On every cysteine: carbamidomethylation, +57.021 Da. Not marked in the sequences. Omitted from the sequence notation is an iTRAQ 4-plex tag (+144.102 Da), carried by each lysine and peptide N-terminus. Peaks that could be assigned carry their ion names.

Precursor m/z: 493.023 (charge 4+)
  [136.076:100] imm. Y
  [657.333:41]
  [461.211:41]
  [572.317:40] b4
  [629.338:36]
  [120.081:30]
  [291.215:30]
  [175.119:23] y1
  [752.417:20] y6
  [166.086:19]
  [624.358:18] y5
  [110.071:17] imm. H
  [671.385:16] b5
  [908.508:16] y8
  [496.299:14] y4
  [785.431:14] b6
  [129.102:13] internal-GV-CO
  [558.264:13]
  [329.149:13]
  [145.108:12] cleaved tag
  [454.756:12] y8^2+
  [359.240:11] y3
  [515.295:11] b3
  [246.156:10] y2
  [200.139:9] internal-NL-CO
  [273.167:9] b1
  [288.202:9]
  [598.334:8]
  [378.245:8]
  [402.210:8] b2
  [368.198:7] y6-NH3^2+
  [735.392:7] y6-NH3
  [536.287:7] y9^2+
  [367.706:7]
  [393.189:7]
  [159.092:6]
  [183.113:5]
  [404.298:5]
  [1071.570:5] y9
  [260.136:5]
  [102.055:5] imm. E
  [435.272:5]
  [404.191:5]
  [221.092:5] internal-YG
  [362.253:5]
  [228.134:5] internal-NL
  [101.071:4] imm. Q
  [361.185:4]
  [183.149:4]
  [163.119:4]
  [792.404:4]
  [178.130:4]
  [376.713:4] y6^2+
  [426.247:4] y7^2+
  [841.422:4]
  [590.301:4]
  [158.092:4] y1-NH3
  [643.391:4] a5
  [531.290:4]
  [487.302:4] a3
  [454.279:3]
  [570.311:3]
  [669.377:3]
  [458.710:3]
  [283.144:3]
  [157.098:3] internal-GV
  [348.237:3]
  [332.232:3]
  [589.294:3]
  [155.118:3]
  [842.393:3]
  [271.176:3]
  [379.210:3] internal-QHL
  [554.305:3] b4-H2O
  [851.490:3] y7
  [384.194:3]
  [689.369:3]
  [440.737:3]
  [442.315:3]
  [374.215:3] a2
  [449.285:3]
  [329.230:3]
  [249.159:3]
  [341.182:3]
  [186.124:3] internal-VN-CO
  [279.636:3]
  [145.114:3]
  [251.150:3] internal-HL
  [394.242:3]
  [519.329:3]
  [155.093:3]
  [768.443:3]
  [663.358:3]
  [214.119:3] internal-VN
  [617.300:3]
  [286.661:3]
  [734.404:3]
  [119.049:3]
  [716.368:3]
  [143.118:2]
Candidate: QELGVNLYGVQQHLAR - 99%
Modifications: only the fixed ones; Elemental formula: C84[13C]3H141N26[15N]O25; Calculated mass: 1968.0663 Da; Bond coverage: 15 of 15; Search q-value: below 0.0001; Protein match: Coiled-coil domain-containing protein 40 (Ccdc40, Q8BI79); Organism: Mus musculus; Order taken from the database: none

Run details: Species of origin: Mus musculus. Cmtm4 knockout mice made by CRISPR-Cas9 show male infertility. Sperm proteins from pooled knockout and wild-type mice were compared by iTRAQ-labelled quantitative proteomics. Recorded for this sample: material: sperm; itraq mix: Cmtm4 knockout and wild type. Proteins were cut into peptides with trypsin. MS/MS acquired on Q Exactive.